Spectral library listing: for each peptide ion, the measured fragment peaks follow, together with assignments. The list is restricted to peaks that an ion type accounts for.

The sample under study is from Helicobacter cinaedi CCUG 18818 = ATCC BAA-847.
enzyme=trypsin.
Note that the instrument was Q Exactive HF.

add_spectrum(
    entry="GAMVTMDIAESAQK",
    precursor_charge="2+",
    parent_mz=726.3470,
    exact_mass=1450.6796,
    mass_to_charge=[101.071,104.053,129.066,129.102,130.086,147.113,173.129,183.113,201.088,201.123,229.118,232.112,257.161,258.145,260.106,275.173,287.136,300.155,314.155,331.181,332.166,346.209,348.122,359.175,433.241,460.221,544.272,562.281,633.321,746.406,861.432,992.471,1075.518,1093.521,1192.589],
    height=[9,73,4,34,11,21,7,4,4,17,4,5,7,16,82,14,4,8,6,14,6,14,15,9,47,11,6,22,46,27,46,45,8,100,19],
    annotation=["a2","immonium M","b2","y1-H2O","y1-NH3","y1","internal-VT-CO","internal-VT-H2O","internal-AE","internal-VT","internal-DI","a3","y2-H2O","y2-NH3","b3","y2","internal-SAQ","internal-DIA","internal-MVT-H2O","a4","internal-MVT","y3","internal-TMD","b4","y4","b5","y5-H2O","y5","y6","y7","y8","y9","y10-H2O","y10","y11"]
)
P(correct): 0.99

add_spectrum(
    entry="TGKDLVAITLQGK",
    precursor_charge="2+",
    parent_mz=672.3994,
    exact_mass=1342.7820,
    mass_to_charge=[129.102,130.086,147.113,159.077,186.123,204.134,269.162,284.198,287.170,299.173,301.150,315.167,328.189,332.193,343.199,384.190,399.224,402.199,445.280,487.290,515.283,546.324,593.368,596.338,613.359,614.359,659.407,685.392,713.424,730.446,798.467,811.496,829.514,899.511,942.601,1012.598,1057.627],
    height=[100,9,17,5,26,21,7,4,10,3,4,15,6,21,4,12,6,29,15,7,18,28,5,3,4,11,15,8,4,52,6,4,32,3,17,4,23],
    annotation=["y1-H2O","y1-NH3","y1","b2","y2-H2O","y2","b3-H2O","internal-LVA","b3","internal-LQG","internal-GKD","y3-NH3","internal-DLV","y3","b7++","b4-H2O","internal-DLVA","b4","y4","a5","b5","y5","y11++","b6-H2O","y12-NH3++","b6","y6","b7","y7-NH3","y7","b8","y8-H2O","y8","b9","y9","b10","y10"]
)
P(correct): 0.99

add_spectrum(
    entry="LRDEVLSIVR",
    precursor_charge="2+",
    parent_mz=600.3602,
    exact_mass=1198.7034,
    mass_to_charge=[158.092,175.119,253.166,257.161,270.192,274.187,385.219,455.262,474.300,486.265,514.266,535.300,543.813,587.387,591.354,591.852,613.327,686.457,726.416,795.438,813.447,815.495,898.532,926.532,930.529,997.600,1025.610,1069.606],
    height=[13,100,42,23,19,7,18,16,16,8,12,15,9,27,15,19,11,31,14,25,42,28,28,45,70,21,16,16],
    annotation=["y1-NH3","y1","b2-NH3","y2-NH3","b2","y2","b3","b8-NH3++","y4","a4","b4","y9-NH3++","y9++","y5","p-H2O++","p-NH3++","b5","y6","b6","b7-H2O","b7","y7","a8","b8","y8","a9","b9","y9-NH3"]
)
P(correct): 0.99

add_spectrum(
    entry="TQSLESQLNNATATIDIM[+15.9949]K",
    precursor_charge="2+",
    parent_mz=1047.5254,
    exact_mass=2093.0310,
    mass_to_charge=[101.072,129.102,147.114,212.105,230.113,230.151,294.146,299.135,317.146,407.231,412.219,522.258,541.268,559.274,635.345,672.387,736.388,807.420,908.477,979.506,1029.552,1093.558,1143.591,1207.588,1256.677,1320.674,1471.776],
    height=[16,31,23,26,100,22,72,63,70,39,57,83,40,18,29,30,39,52,40,25,25,20,33,44,30,37,27],
    annotation=["immonium Q","y1-H2O","y1","b2-H2O","b2","y2-CH4SO","y2","b3-H2O","b3","y3","b4-H2O","y4","b5-H2O","b5","y5","y6-CH4SO","y6","y7","y8","y9","y10-CH4SO","y10","y11-CH4SO","y11","y12-CH4SO","y12","y14-CH4SO"]
)
P(correct): 0.99

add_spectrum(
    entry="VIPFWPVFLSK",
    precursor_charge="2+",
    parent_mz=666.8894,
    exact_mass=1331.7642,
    mass_to_charge=[120.081,129.102,130.087,147.113,159.091,169.134,185.165,197.128,213.159,216.134,217.133,233.164,234.145,245.128,261.160,306.160,310.214,334.154,344.197,345.712,347.228,348.191,383.208,429.286,430.236,431.208,457.281,494.297,528.262,530.275,560.813,593.364,615.364,627.332,643.358,672.407,690.418,774.396,858.485,876.496,1023.562,1120.620],
    height=[17,5,2,5,23,4,42,7,9,3,78,5,14,65,2,3,2,5,22,3,8,2,4,8,3,18,13,21,4,6,9,5,3,4,5,5,100,6,5,66,20,15],
    annotation=["immonium F","y1-H2O","y1-NH3","y1","immonium W","internal-PV-CO","a2","internal-PV","b2","y2-H2O","internal-PF-CO","internal-FL-CO","y2","internal-PF","internal-FL","internal-FW-CO","b3","internal-FW","internal-PVF","y6++","y3","internal-FLS","internal-WPV","a4","y7-NH3++","internal-PFW","b4","y4","internal-PFWP","internal-FWPV","y9++","y5","a5","internal-PFWPV","b5","y6-H2O","y6","internal-PFWPVF","y7-H2O","y7","y8","y9"]
)
P(correct): 0.99

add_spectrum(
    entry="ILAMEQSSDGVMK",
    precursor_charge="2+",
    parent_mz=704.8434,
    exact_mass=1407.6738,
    mass_to_charge=[101.071,102.055,104.053,129.102,130.086,147.113,199.180,227.175,278.153,298.211,327.131,345.141,359.155,434.245,549.272,636.307,686.366,723.334,834.365,851.387,980.423,1111.476,1182.518],
    height=[10,34,8,53,15,20,71,55,12,26,23,8,9,25,8,15,100,20,13,11,24,21,44],
    annotation=["immonium Q","immonium E","immonium M","y1-H2O","y1-NH3","y1","a2","b2","y2","b3","internal-EQS-H2O","internal-EQS","internal-SDGV","y4","y5","y6","b6","y7","y8-NH3","y8","y9","y10","y11"]
)
P(correct): 0.99